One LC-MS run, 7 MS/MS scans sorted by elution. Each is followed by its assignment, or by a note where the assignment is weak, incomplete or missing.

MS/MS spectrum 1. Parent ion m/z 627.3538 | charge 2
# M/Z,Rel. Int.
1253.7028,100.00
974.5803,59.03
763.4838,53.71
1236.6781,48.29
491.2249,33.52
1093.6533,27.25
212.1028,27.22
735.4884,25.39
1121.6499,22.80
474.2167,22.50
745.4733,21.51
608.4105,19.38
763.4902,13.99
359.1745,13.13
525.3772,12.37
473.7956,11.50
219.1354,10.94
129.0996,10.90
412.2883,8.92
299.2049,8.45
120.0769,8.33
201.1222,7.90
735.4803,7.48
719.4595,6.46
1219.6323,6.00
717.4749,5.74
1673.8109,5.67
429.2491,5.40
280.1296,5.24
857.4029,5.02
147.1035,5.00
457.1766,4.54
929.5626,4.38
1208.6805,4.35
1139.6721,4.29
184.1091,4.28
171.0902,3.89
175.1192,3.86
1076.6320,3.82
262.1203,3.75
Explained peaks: none made
Matches: unknown

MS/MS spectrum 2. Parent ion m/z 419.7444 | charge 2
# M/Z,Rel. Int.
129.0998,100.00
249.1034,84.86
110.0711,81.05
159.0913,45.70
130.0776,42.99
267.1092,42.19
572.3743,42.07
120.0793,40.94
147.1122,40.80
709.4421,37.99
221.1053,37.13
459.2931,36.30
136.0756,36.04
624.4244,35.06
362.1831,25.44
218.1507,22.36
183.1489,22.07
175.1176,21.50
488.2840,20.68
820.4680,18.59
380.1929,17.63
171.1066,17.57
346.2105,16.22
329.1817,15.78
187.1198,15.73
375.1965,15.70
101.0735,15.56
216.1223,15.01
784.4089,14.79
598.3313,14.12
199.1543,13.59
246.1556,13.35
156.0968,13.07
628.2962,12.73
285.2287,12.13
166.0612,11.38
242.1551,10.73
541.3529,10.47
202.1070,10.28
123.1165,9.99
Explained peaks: 110.07 -> imm(H); 267.11 -> b2+; 572.37 -> y5+; 147.11 -> y1+; 459.29 -> y4+; 362.18 -> b3-H2O+; 380.19 -> b3+
Matches:
1. HEIPKSK (prob. 40%)

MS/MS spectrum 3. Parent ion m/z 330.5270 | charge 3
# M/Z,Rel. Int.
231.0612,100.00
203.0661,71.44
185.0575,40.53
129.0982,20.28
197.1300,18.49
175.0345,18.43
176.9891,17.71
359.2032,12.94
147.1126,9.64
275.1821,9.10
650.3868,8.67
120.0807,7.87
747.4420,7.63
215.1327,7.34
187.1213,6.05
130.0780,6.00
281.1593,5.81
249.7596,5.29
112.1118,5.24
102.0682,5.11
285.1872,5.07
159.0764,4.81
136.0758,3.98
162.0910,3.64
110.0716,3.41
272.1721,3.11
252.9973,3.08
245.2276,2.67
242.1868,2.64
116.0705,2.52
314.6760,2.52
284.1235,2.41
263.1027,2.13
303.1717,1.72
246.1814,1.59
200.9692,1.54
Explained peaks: 197.13 -> y3++; 147.11 -> y1+; 650.39 -> y6+; 120.08 -> imm(F); 747.44 -> y7+; 246.18 -> y2+
Matches:
1. LEPSGIFVK (prob. 80%)

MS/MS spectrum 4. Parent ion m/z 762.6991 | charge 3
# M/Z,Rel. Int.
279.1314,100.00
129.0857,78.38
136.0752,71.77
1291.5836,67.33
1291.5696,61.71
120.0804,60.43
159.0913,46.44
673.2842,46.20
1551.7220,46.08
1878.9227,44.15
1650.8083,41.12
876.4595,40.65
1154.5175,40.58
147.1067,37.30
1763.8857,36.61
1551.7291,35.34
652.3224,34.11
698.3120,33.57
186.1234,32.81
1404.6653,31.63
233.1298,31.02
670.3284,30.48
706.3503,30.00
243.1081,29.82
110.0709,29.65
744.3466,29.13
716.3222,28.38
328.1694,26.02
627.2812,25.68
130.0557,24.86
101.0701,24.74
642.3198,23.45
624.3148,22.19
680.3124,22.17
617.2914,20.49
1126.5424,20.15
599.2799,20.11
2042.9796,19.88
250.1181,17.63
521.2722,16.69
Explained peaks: none made
Matches: unknown

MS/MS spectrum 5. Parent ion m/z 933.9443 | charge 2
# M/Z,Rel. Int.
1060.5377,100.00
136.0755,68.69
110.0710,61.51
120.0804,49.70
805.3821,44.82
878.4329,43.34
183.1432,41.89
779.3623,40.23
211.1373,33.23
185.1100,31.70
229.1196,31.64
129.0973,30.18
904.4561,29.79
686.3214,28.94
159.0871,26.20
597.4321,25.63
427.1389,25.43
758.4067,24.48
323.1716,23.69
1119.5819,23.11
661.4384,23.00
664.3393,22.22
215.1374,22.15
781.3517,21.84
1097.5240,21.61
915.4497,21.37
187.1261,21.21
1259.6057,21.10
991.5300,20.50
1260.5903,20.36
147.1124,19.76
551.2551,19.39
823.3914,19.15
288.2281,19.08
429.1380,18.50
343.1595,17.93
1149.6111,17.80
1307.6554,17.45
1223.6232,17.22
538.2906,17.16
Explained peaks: none made
Matches: no confident match

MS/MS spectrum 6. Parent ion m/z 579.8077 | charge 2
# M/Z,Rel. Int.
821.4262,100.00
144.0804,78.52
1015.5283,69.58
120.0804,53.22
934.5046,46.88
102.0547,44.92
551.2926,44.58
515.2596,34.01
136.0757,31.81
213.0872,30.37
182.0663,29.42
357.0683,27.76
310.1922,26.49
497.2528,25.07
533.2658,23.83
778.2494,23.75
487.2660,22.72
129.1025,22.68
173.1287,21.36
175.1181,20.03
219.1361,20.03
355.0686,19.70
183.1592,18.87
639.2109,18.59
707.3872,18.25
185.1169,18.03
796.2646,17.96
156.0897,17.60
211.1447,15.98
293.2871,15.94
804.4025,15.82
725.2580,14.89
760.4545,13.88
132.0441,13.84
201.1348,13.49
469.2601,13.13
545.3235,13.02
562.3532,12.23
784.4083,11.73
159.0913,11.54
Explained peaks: none made
Matches: no reliable match

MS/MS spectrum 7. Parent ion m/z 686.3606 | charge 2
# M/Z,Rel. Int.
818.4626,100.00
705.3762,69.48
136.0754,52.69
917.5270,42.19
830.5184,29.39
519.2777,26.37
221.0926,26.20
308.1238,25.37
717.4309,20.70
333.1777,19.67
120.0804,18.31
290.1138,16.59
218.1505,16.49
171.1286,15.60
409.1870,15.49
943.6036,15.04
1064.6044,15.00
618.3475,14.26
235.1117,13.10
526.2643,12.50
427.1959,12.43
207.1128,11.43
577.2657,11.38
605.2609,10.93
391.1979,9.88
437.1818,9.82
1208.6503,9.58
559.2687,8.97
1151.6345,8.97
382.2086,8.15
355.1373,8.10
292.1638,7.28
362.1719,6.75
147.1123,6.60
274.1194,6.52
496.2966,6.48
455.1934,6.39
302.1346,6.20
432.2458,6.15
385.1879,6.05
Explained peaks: 818.46 -> y6+; 705.38 -> y5+; 136.08 -> imm(Y); 120.08 -> imm(F); 391.20 -> internal KFD; 1208.65 -> y9+; 559.27 -> internal MLWQ; 292.16 -> b2+; 147.11 -> y1+
Matches:
1. YKFDIMLWQK (prob. 30%)

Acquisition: The proteins underwent trypsin digestion.